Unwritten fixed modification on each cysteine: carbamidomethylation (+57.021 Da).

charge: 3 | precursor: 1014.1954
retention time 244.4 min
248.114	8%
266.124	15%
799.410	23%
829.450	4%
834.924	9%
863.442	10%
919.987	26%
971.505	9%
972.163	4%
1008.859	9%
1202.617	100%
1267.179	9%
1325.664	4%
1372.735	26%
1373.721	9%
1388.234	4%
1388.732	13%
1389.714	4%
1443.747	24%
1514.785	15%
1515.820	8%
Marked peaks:
y7 829.450
y10 +PFE 1202.617
y12 +GL 1372.735
y13 +A 1443.747
y14 +A 1514.785
y25++ 1267.179
y27++ +NQ 1388.234
y28+++ +H 971.505
b3 +GAH 266.124
b15 1389.714
b17++ +HA 799.410
b18++ +A 834.924
b19++ +G 863.442
b20++ +L 919.987
b3-H2O 248.114
y27++ iso1 1388.732
Likeliest peptide: GAHNQSNALAALALGHAAGLPFEPMLEALR 0.90
Mods: none
Precursor mass error: -2.3 ppm
Share of listed intensity explained: 90%
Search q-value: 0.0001
Protein: UDP-N-acetylmuramoylalanine--D-glutamate ligase (murD, Q88N78)
Location: 274-303
Species: Pseudomonas putida
Neutral mass: 3039.564 Da
Residues whose order the peaks leave open: G1-A2, N4-Q5, S6-G15, P21-E23, P24-R30

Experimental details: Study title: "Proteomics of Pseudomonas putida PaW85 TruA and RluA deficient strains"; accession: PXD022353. The sample was obtained from Pseudomonas putida KT2440. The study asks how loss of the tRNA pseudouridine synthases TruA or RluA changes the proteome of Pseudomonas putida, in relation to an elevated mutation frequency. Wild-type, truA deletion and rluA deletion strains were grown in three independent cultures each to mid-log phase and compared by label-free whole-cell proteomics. Sample conditions: strain: PaW85 (KT2440 isogenic); material: whole cells; genotype: rluA deletion; medium: M9 glucose + casamino acids; time: mid-log phase. Digested with trypsin. The instrument in this experiment was LTQ Orbitrap XL.